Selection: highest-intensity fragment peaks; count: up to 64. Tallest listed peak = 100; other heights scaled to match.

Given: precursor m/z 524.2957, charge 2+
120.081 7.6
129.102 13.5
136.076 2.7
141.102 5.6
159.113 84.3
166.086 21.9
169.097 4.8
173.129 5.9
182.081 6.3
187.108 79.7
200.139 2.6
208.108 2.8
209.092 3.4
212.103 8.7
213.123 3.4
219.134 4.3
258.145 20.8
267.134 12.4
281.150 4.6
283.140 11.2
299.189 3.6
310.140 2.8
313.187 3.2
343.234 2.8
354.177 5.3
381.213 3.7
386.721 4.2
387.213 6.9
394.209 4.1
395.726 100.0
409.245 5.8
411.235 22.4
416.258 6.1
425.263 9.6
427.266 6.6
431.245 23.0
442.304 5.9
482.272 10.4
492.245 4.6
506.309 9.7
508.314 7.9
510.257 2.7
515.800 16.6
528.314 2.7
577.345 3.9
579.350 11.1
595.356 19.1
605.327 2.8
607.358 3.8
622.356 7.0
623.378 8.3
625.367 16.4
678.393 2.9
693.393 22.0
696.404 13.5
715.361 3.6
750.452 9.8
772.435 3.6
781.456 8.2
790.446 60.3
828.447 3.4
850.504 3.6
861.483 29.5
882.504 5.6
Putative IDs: {"SVAPNAKITF": "99%"}
Mods: none | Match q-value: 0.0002 | Protein: Inter-alpha-trypsin inhibitor heavy chain H4 (ITIH4, Q14624) | Location: 133-142
Annotation:
mz,ion
395.726,y7²⁺
159.113,a2
187.108,b2
790.446,y7
861.483,y8
431.245,y8²⁺
411.235,int. PNAK
693.393,y6
166.086,y1
258.145,b3
625.367,int. PNAKIT
267.134,y2
283.140,int. APN
579.350,y5
212.103,int. PN
781.456,b8
508.314,y4
120.081,immonium F
387.213,y7-NH3²⁺
427.266,int. NAKI
882.504,b9
354.177,int. APNA
169.097,b2-H2O
386.721,y7-H2O²⁺
772.435,y7-H2O
343.234,int. KIT
200.139,int. AK

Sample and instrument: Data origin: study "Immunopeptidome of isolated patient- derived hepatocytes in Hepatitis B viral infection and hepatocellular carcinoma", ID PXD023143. The sample comes from Homo sapiens. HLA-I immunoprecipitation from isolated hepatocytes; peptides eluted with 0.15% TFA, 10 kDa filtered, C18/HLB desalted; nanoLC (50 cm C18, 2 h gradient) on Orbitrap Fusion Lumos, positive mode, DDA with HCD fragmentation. Sample details: extract: HLA-I bound peptides (immunoprecipitation). The workflow contained no protease digestion step. Spectra were recorded on Orbitrap Fusion Lumos using HCD fragmentation.